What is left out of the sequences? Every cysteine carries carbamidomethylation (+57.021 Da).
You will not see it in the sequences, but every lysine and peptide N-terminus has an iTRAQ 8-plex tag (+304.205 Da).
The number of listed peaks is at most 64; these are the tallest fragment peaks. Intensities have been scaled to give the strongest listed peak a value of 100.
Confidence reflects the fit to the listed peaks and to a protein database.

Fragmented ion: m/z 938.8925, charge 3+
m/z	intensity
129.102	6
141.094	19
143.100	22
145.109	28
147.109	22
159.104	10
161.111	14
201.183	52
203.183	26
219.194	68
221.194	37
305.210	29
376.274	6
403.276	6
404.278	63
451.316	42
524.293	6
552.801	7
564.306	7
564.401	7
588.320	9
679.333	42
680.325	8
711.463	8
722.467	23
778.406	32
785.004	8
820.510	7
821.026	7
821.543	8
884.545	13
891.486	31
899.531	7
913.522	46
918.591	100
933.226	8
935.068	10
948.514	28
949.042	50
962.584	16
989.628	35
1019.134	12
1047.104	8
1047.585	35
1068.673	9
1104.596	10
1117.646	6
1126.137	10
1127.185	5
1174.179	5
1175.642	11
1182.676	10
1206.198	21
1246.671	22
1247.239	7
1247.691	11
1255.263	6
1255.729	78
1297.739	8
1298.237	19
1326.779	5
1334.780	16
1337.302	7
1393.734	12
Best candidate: VCDVLGVGAAFKAPVGTIK (0.99)
Molecular formula: C107[13C]21H216N31[15N]3O33S; Monoisotopic mass: 2813.6605 Da; Precursor mass error: -1.7 ppm; Explained intensity: 59%; Cleavages seen: 17 of 18; Organism: Phaeodactylum tricornutum; Residues the ladder does not order: G16-T17
Peak assignments: tag ion (305.210) | b1 (404.278) | y1 (451.316) | b2 (564.306) | y2 (564.401) | b3 (679.333) | y8(2+) (711.463) | y4 (722.467) | b4 (778.406) | y9(2+) (785.004) | y10(2+) (820.510) | y5 (821.543) | y12(2+) (884.545) | b5 (891.486) | b12(2+) (913.522) | y6 (918.591) | precursor-NH3(3+) (933.226) | b6 (948.514) | b13(2+) (949.042) | y14(2+) (962.584) | y7 (989.628) | y15(2+) (1019.134) | b15(2+) (1047.104) | b7 (1047.585) | y16(2+) (1068.673) | b8 (1104.596) | b17(2+) (1126.137) | b18-NH3(2+) (1174.179) | b9 (1175.642) | b18(2+) (1182.676) | y18(2+) (1206.198) | b10 (1246.671) | b11 (1393.734)

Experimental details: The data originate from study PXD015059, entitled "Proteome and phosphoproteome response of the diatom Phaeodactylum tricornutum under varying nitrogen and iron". This sample is of Phaeodactylum tricornutum origin. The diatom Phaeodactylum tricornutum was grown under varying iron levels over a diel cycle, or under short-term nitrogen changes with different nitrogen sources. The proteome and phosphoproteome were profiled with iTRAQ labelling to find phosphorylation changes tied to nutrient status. Conditions of this sample: material: cells. Proteolysis: trypsin. MS/MS acquired on LTQ Orbitrap Velos.